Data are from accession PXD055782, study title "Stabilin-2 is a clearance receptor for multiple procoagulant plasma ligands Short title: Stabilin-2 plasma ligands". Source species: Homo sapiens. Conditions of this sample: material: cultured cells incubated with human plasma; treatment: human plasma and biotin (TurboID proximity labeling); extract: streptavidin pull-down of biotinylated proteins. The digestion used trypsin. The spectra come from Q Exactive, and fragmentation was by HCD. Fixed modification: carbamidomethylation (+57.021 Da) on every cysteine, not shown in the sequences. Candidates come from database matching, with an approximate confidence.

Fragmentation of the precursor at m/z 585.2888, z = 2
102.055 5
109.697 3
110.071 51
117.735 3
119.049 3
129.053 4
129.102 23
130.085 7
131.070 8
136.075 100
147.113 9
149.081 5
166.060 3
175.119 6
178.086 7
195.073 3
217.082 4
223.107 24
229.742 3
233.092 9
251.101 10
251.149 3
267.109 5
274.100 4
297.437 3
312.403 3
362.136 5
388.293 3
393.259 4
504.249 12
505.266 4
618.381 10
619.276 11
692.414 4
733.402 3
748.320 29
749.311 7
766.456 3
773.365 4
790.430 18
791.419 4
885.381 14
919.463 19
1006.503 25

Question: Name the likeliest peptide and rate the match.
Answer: YSEGDTEKLK (99%)

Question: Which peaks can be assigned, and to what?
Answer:
- imm(Y), 136.075
- y9, 1006.503
- a2, 223.107
- y1-H2O, 129.102
- y8, 919.463
- y7, 790.430
- y5, 618.381
- b2, 251.101
- b2-H2O, 233.092
- y1, 147.113
- y1-NH3, 130.085
- imm(E), 102.055
- b3-H2O, 362.136
- int(SEG), 274.100
- int(SE), 217.082
- y6, 733.402
- y3, 388.293